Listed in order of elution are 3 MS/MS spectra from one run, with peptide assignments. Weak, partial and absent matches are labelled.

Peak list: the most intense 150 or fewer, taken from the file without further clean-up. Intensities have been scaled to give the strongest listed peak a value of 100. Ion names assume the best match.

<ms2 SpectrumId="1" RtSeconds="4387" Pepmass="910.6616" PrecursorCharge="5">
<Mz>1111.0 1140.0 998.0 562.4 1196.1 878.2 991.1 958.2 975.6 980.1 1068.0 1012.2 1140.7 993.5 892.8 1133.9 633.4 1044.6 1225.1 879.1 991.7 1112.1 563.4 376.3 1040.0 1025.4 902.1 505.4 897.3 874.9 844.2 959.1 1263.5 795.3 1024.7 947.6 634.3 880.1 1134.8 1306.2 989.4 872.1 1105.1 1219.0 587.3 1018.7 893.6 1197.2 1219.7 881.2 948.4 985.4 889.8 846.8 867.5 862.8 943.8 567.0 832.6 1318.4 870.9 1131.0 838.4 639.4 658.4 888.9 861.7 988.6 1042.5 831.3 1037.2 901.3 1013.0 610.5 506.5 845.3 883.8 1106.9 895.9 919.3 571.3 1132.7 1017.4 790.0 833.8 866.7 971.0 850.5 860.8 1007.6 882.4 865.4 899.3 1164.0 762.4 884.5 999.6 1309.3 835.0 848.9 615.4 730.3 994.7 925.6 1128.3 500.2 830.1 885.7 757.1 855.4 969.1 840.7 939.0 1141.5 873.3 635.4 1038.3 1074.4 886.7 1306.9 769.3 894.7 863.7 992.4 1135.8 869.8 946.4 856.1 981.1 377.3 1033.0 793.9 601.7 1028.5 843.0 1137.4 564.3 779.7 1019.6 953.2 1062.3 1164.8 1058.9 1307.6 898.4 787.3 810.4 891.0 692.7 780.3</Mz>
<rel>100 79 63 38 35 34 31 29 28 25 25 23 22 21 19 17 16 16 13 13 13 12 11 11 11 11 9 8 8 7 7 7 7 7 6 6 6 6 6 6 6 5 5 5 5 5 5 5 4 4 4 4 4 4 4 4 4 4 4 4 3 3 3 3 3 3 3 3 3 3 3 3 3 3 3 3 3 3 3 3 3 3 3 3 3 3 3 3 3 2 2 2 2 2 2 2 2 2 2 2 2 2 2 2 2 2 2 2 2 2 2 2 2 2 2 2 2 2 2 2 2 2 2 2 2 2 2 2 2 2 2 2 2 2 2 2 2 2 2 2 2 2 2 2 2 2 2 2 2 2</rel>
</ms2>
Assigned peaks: 376.3 y1; 377.3 y1+i; 505.4 y2; 506.5 y2+i; 562.4 y3; 563.4 y3+i; 633.4 y4; 634.3 y4+i; 762.4 y5; 958.2 b13²⁺; 991.1 b21³⁺; 998.0 y24³⁺; 1068.0 b23³⁺; 1111.0 b24³⁺ or y25-H2O³⁺; 1132.7 y9; 1140.0 b25³⁺; 1219.7 y10
Possible sequences: {"(+229.16)-QAEVANQETK(+229.16)EDLPAENGETK(+229.16)TEESPASDEAGEK(+229.16) picked at isotope +1": "45%", "(+229.16)-QAEVANQETK(+229.16)EDLPAEN(+0.98)GETK(+229.16)TEESPASDEAGEK(+229.16)": "20%", "(+229.16)-Q(+0.98)AEVANQETK(+229.16)EDLPAENGETK(+229.16)TEESPASDEAGEK(+229.16)": "10%", "(+229.16)-QAEVAN(+0.98)QETK(+229.16)EDLPAENGETK(+229.16)TEESPASDEAGEK(+229.16)": "10%"}

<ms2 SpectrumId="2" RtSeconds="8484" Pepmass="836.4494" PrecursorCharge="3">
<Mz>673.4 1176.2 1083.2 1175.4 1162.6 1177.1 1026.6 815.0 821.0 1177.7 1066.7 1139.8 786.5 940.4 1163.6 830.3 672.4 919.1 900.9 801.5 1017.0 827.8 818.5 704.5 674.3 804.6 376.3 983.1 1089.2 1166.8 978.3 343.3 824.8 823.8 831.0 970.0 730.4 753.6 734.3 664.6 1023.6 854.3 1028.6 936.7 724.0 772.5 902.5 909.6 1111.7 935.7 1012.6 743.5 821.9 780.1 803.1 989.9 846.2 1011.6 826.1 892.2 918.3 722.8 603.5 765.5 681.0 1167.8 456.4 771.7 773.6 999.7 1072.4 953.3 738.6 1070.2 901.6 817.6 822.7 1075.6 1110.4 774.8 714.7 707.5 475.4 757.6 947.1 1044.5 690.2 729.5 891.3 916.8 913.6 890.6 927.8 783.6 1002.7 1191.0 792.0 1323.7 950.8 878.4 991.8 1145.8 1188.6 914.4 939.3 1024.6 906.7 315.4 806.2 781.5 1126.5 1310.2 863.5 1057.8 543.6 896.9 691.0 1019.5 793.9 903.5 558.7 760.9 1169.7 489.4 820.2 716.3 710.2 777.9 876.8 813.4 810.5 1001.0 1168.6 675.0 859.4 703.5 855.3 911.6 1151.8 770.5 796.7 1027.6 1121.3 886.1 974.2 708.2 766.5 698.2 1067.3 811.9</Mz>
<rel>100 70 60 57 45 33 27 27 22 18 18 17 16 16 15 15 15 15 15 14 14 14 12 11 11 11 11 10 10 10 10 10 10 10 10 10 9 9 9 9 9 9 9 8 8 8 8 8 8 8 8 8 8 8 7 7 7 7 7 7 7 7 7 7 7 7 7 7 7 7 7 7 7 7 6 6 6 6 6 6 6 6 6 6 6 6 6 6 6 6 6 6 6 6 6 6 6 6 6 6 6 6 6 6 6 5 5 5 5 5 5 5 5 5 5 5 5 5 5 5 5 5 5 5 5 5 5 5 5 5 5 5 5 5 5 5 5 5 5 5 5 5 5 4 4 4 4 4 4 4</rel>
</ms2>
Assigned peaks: 343.3 b1; 376.3 y1; 456.4 b2; 475.4 y2; 543.6 b3; 603.5 y3; 672.4 b4; 704.5 y4; 753.6 b11²⁺; 801.5 b5; 804.6 y12²⁺; 817.6 y5; 854.3 y13²⁺; 902.5 b14²⁺; 909.6 y14-H2O²⁺; 983.1 y15²⁺; 1002.7 y7; 1017.0 b16²⁺; 1026.6 y16²⁺; 1066.7 b17²⁺; 1083.2 y17²⁺; 1323.7 y10
Possible sequences: {"(+229.16)-LLSEEVFDFSSGQITQVK(+229.16) and a sodium ion in place of a proton (+21.982 Da), position not fixed by the fragments": "90%"}

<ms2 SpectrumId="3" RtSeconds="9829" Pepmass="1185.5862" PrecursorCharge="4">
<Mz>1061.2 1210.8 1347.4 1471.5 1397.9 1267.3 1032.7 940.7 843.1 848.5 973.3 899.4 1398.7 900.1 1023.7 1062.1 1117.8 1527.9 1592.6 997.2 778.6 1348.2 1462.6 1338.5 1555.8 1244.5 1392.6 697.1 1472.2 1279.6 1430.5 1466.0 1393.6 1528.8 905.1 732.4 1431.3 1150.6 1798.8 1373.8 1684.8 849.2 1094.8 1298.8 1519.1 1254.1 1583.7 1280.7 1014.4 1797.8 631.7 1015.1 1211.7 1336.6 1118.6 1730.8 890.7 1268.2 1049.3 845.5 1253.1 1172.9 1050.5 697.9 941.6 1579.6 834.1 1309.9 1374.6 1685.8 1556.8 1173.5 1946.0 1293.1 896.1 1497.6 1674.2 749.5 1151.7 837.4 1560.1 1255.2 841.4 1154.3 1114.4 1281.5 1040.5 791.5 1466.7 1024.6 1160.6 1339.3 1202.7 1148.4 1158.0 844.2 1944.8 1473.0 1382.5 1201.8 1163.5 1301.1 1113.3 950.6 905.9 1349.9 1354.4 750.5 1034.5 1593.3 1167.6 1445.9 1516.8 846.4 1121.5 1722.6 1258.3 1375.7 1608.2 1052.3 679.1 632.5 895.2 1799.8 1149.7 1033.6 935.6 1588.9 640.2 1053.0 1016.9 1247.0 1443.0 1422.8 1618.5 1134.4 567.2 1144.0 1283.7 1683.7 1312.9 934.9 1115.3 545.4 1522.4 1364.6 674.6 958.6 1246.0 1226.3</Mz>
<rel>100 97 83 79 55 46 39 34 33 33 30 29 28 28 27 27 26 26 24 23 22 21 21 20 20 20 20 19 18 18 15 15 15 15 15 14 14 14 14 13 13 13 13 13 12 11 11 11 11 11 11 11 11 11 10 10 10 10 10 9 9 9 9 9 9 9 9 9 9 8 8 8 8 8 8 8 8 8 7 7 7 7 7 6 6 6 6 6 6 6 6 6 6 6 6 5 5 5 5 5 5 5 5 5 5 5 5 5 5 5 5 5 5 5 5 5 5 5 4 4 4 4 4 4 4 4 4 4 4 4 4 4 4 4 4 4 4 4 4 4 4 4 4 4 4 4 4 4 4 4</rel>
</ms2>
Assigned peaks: 732.4 y6; 749.5 b4; 843.1 b12²⁺; 845.5 y7; 846.4 y7+i; 848.5 b5; 935.6 b6; 958.6 y8; 1061.2 y20²⁺; 1150.6 b8; 1151.7 b8+i; 1210.8 y23²⁺; 1267.3 y24²⁺; 1279.6 b9; 1280.7 b9+i; 1309.9 b20²⁺; 1347.4 y25²⁺; 1373.8 b22²⁺ or y37³⁺; 1392.6 b10; 1393.6 b10+i; 1397.9 y26²⁺; 1430.5 b23²⁺; 1466.0 b24²⁺ or y39³⁺; 1471.5 y27²⁺; 1555.8 b11; 1556.8 b11+i; 1579.6 b26²⁺; 1684.8 b12; 1685.8 b12+i; 1730.8 y31²⁺; 1797.8 b13; 1798.8 b13+i; 1944.8 b14
Possible sequences: {"(+229.16)-DLYQVSNTELYEIFTC(+57.02)LGELGAIAQVHAEN(+0.98)GDIIAQEQTR": "40%", "(+229.16)-DLYQVSNTELYEIFTC(+57.02)LGELGAIAQVHAENGDIIAQEQTR picked at isotope +1": "20%", "(+229.16)-DLYQVSN(+0.98)TELYEIFTC(+57.02)LGELGAIAQVHAENGDIIAQEQTR": "15%", "(+229.16)-DLYQVSNTELYEIFTC(+57.02)LGELGAIAQ(+0.98)VHAENGDIIAQEQTR": "10%"}

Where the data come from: Organism(s): Homo sapiens. Proteolysis: trypsin. Fragmentation: CID; instrument: Orbitrap Fusion Lumos. Fragment m/z values are accurate only to about 0.5.